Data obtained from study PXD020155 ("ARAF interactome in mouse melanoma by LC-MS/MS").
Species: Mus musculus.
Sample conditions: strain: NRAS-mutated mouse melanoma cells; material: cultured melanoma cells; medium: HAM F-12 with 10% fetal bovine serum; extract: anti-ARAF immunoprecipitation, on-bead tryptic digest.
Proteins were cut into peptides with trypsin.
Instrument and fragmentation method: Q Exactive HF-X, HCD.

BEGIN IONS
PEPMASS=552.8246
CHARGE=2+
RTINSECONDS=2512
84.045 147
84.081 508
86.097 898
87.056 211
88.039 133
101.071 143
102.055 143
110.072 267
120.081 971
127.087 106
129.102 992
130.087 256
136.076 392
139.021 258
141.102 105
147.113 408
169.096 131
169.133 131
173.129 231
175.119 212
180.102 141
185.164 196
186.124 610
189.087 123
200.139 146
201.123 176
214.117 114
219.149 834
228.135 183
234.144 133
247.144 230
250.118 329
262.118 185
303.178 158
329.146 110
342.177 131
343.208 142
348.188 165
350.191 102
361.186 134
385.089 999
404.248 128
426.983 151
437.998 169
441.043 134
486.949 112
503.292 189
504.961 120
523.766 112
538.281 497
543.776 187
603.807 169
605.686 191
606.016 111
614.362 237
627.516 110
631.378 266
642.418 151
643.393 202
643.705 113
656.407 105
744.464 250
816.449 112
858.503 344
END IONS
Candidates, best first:
1. VFNINLKEK: 99%
Modified residues: none
Chemical formula: C51H85N13O14
Monoisotopic mass: 1103.6339 Da
Mass error: +0.7 ppm
Intensity explained: 44%
Residues whose order the peaks leave open: N5-L6, K7-E8
Assignments:
* 84.045 = Imm-E-H2O
* 84.081 = Imm-K-NH3
* 86.097 = Imm-L/I
* 87.056 = Imm-N
* 102.055 = Imm-E
* 120.081 = Imm-F
* 129.102 = y1-H2O
* 130.087 = y1-NH3
* 147.113 = y1
* 219.149 = a2
* 247.144 = b2
* 342.177 = internal-NIN
* 361.186 = b3
* 404.248 = y3
* 503.292 = y8^2+
* 631.378 = y5
* 744.464 = y6
* 858.503 = y7